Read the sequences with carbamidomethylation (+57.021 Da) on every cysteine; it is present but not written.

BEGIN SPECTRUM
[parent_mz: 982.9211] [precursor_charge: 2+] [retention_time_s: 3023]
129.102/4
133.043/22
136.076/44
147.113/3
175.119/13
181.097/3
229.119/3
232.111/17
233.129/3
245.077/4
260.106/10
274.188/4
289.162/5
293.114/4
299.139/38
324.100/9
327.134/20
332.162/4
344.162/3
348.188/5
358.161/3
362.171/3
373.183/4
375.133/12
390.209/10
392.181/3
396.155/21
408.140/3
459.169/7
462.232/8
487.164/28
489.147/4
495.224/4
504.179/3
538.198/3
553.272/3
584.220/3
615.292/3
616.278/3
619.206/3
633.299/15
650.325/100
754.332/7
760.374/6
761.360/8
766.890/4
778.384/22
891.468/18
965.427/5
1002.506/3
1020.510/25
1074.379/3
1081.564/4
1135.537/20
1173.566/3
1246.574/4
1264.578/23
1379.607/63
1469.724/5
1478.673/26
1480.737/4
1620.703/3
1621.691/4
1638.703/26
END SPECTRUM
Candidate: YYCVDEDELQPYTNR
Confidence in the match: very strong, 99%
Could also be: none in contention
Elemental formula: C85H121N21O31S
Calculated mass: 1963.8258 Da
Error: +0.9 ppm
Matched intensity: 84%
Organism: Homo sapiens
Measured neutral mass: 1963.828 Da
Residues whose order the peaks leave open: none
Fragment matches: 650.325 (y5) | 1379.607 (y11) | 136.076 (Imm-Y) | 299.139 (a2) | 487.164 (b3) | 1478.673 (y12) | 1638.703 (y13) | 1020.510 (y8) | 1264.578 (y10) | 133.043 (Imm-C(cam)) | 778.384 (y6) | 327.134 (b2) | 1135.537 (y9) | 891.468 (y7) | 232.111 (int CV-CO) | 633.299 (y5-NH3) | 175.119 (y1) | 375.133 (int CVD) | 390.209 (y3) | 260.106 (int CV) | 324.100 (int YC) | 761.360 (y6-NH3) | 459.169 (a3) | 760.374 (y6-H2O) | 289.162 (y2) | 245.077 (int DE) | 1246.574 (y10-H2O) | 373.183 (y3-NH3) | 489.147 (int DEDE) | 1621.691 (y13-NH3) | 1002.506 (y8-H2O) | 358.161 (int DEL) | 1620.703 (y13-H2O) | 344.162 (int PYT-H2O) | 538.198 (int YCVD) | 504.179 (int CVDE) | 553.272 (y4) | 362.171 (int PYT) | 1074.379 (b8)

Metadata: The sample originates from Homo sapiens. Conditions of this sample: clinical group: histologically normal; time: adult; material: CD4+ T cells; extract: basic reversed-phase peptide fractionation; method: basic reversed-phase fractionation, LTQ Orbitrap Elite; fraction: 20. Frag. method: HCD.